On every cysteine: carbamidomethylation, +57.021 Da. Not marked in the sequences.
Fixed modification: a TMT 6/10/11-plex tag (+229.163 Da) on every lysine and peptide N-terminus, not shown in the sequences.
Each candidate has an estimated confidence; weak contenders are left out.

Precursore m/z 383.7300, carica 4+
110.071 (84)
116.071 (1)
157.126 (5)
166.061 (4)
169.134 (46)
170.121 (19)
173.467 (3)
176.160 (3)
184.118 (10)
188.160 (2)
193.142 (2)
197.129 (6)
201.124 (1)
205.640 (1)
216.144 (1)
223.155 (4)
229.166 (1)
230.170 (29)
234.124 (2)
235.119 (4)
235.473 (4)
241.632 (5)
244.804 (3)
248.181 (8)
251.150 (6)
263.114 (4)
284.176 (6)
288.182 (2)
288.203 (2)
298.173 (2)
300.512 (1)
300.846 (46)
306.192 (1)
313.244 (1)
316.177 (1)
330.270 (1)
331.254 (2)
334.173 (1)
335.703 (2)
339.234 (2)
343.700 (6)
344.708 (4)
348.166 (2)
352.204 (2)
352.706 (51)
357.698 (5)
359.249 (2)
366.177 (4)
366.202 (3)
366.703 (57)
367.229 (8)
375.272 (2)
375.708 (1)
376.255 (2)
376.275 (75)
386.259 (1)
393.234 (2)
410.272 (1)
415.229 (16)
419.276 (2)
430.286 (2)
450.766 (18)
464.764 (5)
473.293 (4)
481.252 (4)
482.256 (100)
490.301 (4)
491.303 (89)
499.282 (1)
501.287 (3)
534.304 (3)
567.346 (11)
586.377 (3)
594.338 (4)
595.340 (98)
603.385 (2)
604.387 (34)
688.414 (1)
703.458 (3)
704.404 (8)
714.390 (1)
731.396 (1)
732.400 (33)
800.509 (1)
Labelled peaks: y1+ +K = 376.275, y2+ +D = 491.303, y3+ +I = 604.387, y4+ +V = 703.458, y5+ +P = 800.509, b1+ +H = 367.229, b1++ = 184.118, b2+ +D = 482.256, b2++ = 241.632, b3+ +I = 595.340, b3++ = 298.173, b4+ +H = 732.400, b4++ = 366.703, b4+++ = 244.804, b5++ +P = 415.229, b6++ +V = 464.764, y1-NH3+ = 359.249, y2-H2O+ = 473.293, y3-H2O+ = 586.377, b4-H2O+ = 714.390, b4-H2O++ = 357.698, a1+ = 339.234, a3+ = 567.346, a4+ = 704.404, PV-CO internal = 169.134, PV internal = 197.129, IH-CO internal = 223.155, HP internal = 235.119, IH internal = 251.150, DIH internal = 366.177, Imm-H = 110.071, intact tag = 230.170
Ranking: {"HDIHPVIDK": 0.99}
Elemental formula: C64[13C]8H116N16[15N]2O18
Theoretical neutral mass: 1530.8924 Da
Precursor error: -1.0 ppm
Share of listed intensity explained: 75%
Bonds covered: 8 of 8
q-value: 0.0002
Source protein: Alcohol dehydrogenase-like protein (CTHT_0049370, G0SB93)
Measured neutral mass: 1530.891 Da
Order not fixed by the main ion series: none

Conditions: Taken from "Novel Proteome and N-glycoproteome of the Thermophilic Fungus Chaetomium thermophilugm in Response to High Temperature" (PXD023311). The sample originates from Thermochaetoides thermophila. Sample details: strain: CGMCC 3.17990; material: mycelium; medium: CCM medium; time: 3 days growth; temperature: 30, 50 and 55 °C mixed in one TMT set; fraction: 15. Digestion enzyme: trypsin. The fragmentation method was HCD, and the measurements were made on Q Exactive Plus.